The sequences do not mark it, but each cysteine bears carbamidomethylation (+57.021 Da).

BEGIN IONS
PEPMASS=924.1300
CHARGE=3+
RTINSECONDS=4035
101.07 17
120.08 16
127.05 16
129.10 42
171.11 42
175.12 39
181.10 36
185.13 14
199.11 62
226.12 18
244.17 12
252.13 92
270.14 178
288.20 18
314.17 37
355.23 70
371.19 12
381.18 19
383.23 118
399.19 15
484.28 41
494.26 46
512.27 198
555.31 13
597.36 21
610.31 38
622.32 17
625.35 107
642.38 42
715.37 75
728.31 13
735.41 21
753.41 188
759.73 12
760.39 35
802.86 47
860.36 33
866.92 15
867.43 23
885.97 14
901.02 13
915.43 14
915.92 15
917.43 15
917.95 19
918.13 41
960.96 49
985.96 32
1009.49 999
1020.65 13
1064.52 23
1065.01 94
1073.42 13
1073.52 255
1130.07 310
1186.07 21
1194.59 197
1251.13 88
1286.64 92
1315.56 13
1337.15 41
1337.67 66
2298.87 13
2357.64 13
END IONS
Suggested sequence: PTALELQPSTSTDRPVTSEPTSQATR, probability 99%
Elemental formula: C115H192N34O45
Theoretical neutral mass: 2769.3781 Da
Intensity explained: 85%
Cleavages seen: 11 of 25
Protein's organism: Homo sapiens
Precursor neutral mass: 2769.368 Da
Order not shown by the fragments: P1-T2, S9-T10, S11-D13, R14-E19, P20-T25
Fragment annotation: 1009.49 y19 2+, 1130.07 y21 2+, 1073.52 y20 2+, 512.27 b5, 1194.59 y22 2+, 753.41 b7, 270.14 b3, 383.23 b4, 625.35 b6, 1065.01 y20-NH3 2+, 252.13 b3-H2O, 1286.64 y24 2+, 1251.13 y23 2+, 715.37 y13 2+, 355.23 a4, 199.11 b2, 960.96 y18 2+, 494.26 b5-H2O, 171.11 a2, 918.13 prec-H2O 3+, 484.28 a5, 175.12 y1, 314.17 int ALE, 181.10 b2-H2O, 760.39 y7, 867.43 y16 2+ isotope, 1064.52 y20-H2O 2+, 597.36 a6, 1186.07 y22-NH3 2+, 735.41 b7-H2O, 226.12 int QP, 101.07 imm Q, 866.92 y16 2+, 185.13 int AL, 371.19 int ELQ

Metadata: Sampled organism(s): Homo sapiens. Sample details: strain: K562; material: nuclear fraction; extract: total protein; method: nanoLC-MS/MS Q Exactive Plus, data-dependent. Fragmentation was done with HCD.